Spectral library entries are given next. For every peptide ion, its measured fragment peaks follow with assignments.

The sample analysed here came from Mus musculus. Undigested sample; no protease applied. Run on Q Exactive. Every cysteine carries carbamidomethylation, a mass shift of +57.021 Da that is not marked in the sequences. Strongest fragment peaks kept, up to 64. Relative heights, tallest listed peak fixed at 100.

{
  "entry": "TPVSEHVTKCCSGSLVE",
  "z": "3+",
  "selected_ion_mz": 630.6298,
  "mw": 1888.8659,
  "peakList": [[101.07, 5], [102.06, 28, "imm. E"], [110.07, 21, "imm. H"], [120.08, 9], [126.06, 9], [129.07, 5], [129.10, 46], [130.05, 39, "y1-H2O"], [133.04, 7, "imm. C(cam)"], [136.08, 12], [138.05, 11], [148.06, 100, "y1"], [171.11, 14, "a2"], [173.13, 4], [199.11, 15, "b2"], [213.09, 9], [217.08, 5, "internal SE"], [240.13, 4], [241.08, 10], [247.13, 35, "y2"], [259.09, 7], [298.18, 9, "b3"], [514.25, 4, "b5"], [613.33, 6], [623.31, 5, "a6"], [634.59, 4], [647.46, 6], [651.30, 10, "b6"], [653.33, 5], [654.37, 4], [693.81, 4, "b12^2+"], [715.31, 5], [732.36, 4, "b7-H2O"], [747.83, 5], [748.33, 4], [750.38, 19, "b7"], [762.85, 5], [799.37, 14], [806.38, 4], [809.38, 9], [821.40, 4], [833.42, 6, "b8-H2O"], [845.11, 4], [851.42, 16, "b8"], [863.43, 6], [1346.56, 4], [1373.19, 8], [1445.66, 5], [1502.67, 10, "a14"], [1512.66, 71, "b14-H2O"], [1530.67, 67, "b14"], [1597.75, 9], [1598.74, 11], [1607.71, 13], [1615.75, 70, "a15"], [1625.73, 61, "b15-H2O"], [1643.74, 90, "b15"], [1714.83, 9, "a16"], [1742.80, 15, "b16"], [1960.60, 10], [2533.31, 34], [2744.40, 15], [2746.35, 14], [2767.37, 7]]
}
Confidence in the match: 0.99

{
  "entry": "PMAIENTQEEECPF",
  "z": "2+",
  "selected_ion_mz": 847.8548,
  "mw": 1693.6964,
  "peakList": [[101.07, 6, "imm. Q"], [102.06, 7, "imm. E"], [110.07, 14], [115.09, 3], [120.08, 14, "imm. F"], [129.10, 36], [130.05, 6], [133.04, 11, "imm. C(cam)"], [136.08, 13], [143.12, 3], [147.08, 8], [159.09, 6], [169.10, 3], [169.13, 3], [171.11, 3], [173.13, 3], [197.13, 4], [201.12, 4], [218.11, 3], [226.15, 4], [227.07, 4], [229.10, 3, "b2"], [241.08, 3], [257.12, 4], [258.11, 3], [259.09, 4], [263.14, 100, "y2"], [288.12, 4], [300.14, 6, "b3"], [316.11, 26], [369.17, 3], [371.24, 3], [375.22, 5], [385.22, 3, "a4"], [387.15, 31, "internal QEE"], [405.16, 4, "y3-H2O"], [413.22, 4, "b4"], [423.17, 15, "y3"], [433.26, 3], [451.23, 4], [459.29, 3], [486.22, 8], [542.26, 7, "b5"], [577.32, 7], [656.30, 5, "b6"], [702.29, 4], [739.34, 4, "b7-H2O"], [757.35, 3, "b7"], [868.38, 3, "b8-NH3"], [885.41, 6, "b8"], [950.47, 3], [953.46, 3], [963.46, 3], [993.50, 5], [1014.45, 9, "b9"], [1027.50, 3], [1078.50, 4], [1094.54, 3], [1143.49, 7, "b10"], [1177.57, 3], [1209.58, 9], [1272.53, 5, "b11"], [1308.63, 6], [1432.54, 5]]
}
Confidence in the match: 0.99

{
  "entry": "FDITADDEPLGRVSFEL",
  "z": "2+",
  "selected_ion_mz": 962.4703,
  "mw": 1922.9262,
  "peakList": [[101.07, 7], [110.07, 22], [120.08, 61, "imm. F"], [126.06, 5], [129.10, 55], [136.08, 27], [138.05, 7], [155.08, 10, "internal TA-H2O"], [159.09, 14], [173.09, 6, "internal TA"], [173.13, 6], [183.15, 7, "internal PL-CO"], [185.09, 5], [197.13, 9, "internal IT-H2O"], [199.11, 5], [201.12, 9, "internal DI-CO"], [203.10, 9], [204.09, 5], [207.11, 10], [211.14, 5, "internal PL"], [215.14, 15, "internal IT"], [229.12, 5, "internal DI"], [235.11, 12, "a2"], [240.13, 5], [243.13, 20, "y2-H2O"], [249.12, 6, "internal FE-CO"], [259.12, 6], [263.10, 29, "b2"], [277.12, 10, "internal FE"], [364.15, 5, "internal SFE"], [376.19, 11, "b3"], [403.15, 6, "internal TADD"], [417.18, 6], [451.23, 5], [459.22, 10, "b4-H2O"], [477.23, 12, "b4"], [530.26, 6, "b5-H2O"], [750.41, 5, "y6"], [807.43, 23, "y7"], [886.48, 12], [904.47, 7], [953.48, 6], [955.48, 7], [999.55, 5, "y9-H2O"], [1000.53, 5], [1017.57, 100, "y9"], [1040.52, 6], [1046.54, 5], [1100.56, 5], [1128.59, 14], [1142.57, 5], [1146.61, 30, "y10"], [1159.56, 5], [1245.58, 5], [1261.66, 17], [1262.64, 13], [1316.62, 5], [1330.61, 8, "b12"], [1376.67, 48, "y12"], [1401.68, 5], [1429.68, 6, "b13"], [1447.70, 40, "y13"], [1516.72, 10, "b14"], [1548.75, 35, "y14"]]
}
Confidence in the match: 0.99

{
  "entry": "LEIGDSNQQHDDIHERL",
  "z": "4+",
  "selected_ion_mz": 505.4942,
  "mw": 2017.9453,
  "peakList": [[101.07, 11, "imm. Q"], [102.06, 13, "imm. E"], [110.07, 24, "imm. H"], [120.08, 35], [129.10, 96], [130.07, 6], [136.08, 41], [143.12, 5], [159.08, 8], [159.09, 13], [171.11, 6], [173.13, 9], [197.13, 8], [201.12, 5], [214.08, 6], [215.14, 32, "a2"], [243.13, 20, "b2"], [246.12, 17], [249.16, 6], [257.12, 7], [263.15, 7], [274.12, 14], [299.06, 10], [301.06, 12], [311.15, 6], [333.10, 5], [417.04, 7], [554.30, 11, "y4"], [571.31, 6], [607.36, 9], [614.32, 13], [635.33, 9], [636.35, 7], [637.31, 6], [667.38, 11, "y5"], [825.43, 6], [826.43, 19], [897.45, 10, "y7"], [953.52, 7], [955.51, 14], [984.54, 11], [1002.58, 10], [1009.54, 35], [1034.51, 6, "y8"], [1112.60, 9], [1145.56, 7], [1187.61, 19], [1211.62, 23], [1228.63, 100], [1285.65, 6], [1298.66, 10], [1300.69, 14], [1339.70, 6], [1354.67, 7], [1404.66, 9, "y11"], [1437.72, 13], [1491.69, 24, "y12"], [1501.78, 45], [1514.84, 13], [1646.72, 12, "y14-NH3"], [1649.01, 12], [1663.74, 81, "y14"], [1777.06, 25], [1947.15, 12]]
}
Confidence in the match: 0.99